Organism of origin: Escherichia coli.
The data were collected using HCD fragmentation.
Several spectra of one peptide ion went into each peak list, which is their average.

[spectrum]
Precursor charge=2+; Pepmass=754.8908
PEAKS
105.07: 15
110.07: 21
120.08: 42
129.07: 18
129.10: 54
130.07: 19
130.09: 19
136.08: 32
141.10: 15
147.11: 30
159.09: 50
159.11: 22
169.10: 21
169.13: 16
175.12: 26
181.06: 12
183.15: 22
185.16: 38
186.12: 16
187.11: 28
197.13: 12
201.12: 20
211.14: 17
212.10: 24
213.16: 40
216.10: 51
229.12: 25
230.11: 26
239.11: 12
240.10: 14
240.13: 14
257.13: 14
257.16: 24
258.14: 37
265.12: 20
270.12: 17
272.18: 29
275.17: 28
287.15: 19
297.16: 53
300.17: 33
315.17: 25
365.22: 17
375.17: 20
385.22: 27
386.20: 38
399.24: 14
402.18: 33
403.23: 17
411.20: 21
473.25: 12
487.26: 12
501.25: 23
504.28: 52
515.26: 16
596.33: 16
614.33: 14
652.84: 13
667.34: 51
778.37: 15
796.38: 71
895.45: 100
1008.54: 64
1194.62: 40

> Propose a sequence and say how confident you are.
VSQWLVEYTQQK
Match probability: 0.99
Other possibilities: none

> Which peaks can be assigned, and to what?
129.10 -> y1-H2O; 130.09 -> y1-NH3; 136.08 -> imm Y; 147.11 -> y1; 159.09 -> imm W; 159.11 -> a2; 169.10 -> b2-H2O; 185.16 -> internal LV-CO; 187.11 -> b2; 201.12 -> internal VE-CO; 212.10 -> internal TQ-H2O; 213.16 -> internal LV; 216.10 -> internal SQ; 229.12 -> internal VE; 230.11 -> internal TQ; 257.13 -> internal QQ; 257.16 -> y2-H2O; 258.14 -> y2-NH3; 265.12 -> internal YT; 272.18 -> internal WL-CO; 275.17 -> y2; 297.16 -> b3-H2O; 300.17 -> internal WL; 315.17 -> b3; 385.22 -> y3-H2O; 386.20 -> y3-NH3; 399.24 -> internal WLV; 402.18 -> internal SQW; 403.23 -> y3; 473.25 -> a4; 501.25 -> b4; 504.28 -> y4; 515.26 -> internal SQWL; 614.33 -> b5; 652.84 -> y10-H2O²⁺; 667.34 -> y5; 778.37 -> y6-H2O; 796.38 -> y6; 895.45 -> y7; 1008.54 -> y8; 1194.62 -> y9

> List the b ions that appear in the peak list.
b2, b3, b4 and b5.